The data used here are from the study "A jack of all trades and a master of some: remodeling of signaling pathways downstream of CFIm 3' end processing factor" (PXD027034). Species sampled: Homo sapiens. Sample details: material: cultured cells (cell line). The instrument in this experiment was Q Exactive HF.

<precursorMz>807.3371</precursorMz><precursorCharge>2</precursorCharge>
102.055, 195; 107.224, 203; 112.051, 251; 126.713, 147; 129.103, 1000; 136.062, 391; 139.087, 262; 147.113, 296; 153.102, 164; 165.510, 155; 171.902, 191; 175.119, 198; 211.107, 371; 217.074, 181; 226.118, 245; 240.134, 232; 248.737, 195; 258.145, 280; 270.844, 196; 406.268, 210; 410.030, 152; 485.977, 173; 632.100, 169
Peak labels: -
Suggested sequence: no reliable match
Neutral mass: 1612.660 Da